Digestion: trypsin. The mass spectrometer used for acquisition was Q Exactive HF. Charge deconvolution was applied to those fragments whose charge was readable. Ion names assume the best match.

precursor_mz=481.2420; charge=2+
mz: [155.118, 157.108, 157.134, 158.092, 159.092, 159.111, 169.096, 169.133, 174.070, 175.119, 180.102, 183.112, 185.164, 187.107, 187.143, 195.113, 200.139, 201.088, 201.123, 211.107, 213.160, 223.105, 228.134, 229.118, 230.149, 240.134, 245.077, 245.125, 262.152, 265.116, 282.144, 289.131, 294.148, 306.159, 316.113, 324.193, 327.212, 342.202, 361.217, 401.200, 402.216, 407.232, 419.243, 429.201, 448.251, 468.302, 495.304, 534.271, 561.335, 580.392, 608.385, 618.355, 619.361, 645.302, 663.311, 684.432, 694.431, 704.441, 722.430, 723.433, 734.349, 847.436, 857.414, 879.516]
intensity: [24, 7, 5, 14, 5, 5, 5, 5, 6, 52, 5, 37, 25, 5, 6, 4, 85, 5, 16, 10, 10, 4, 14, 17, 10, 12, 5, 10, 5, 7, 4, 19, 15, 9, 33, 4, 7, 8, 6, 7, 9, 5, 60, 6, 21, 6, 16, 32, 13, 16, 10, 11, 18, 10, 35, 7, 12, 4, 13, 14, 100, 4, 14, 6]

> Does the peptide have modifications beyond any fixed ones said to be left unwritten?
No reportable modification.

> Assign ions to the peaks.
175.119 y(1) +R
306.159 y(2) +M
419.243 y(3) +I
534.271 y(4) +D
663.311 y(5) +E
734.349 y(6) +A
847.436 y(7) +L
228.134 b(2) +NL
157.108 y(1)-H2O
158.092 y(1)-NH3
289.131 y(2)-NH3
402.216 y(3)-NH3
645.302 y(5)-H2O
211.107 b(2)-NH3
282.144 b(3)-NH3
200.139 a(2)
201.088 AE internal
201.123 DI-CO internal
229.118 DI internal
245.077 ED internal
316.113 AED internal

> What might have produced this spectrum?
NLAEDIMR
Estimated probability: 99%
Other possibilities: none found

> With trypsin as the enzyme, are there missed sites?
None present.

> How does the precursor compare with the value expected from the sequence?
Using the theoretical m/z of 481.2422, one obtains an error of -0.4 ppm.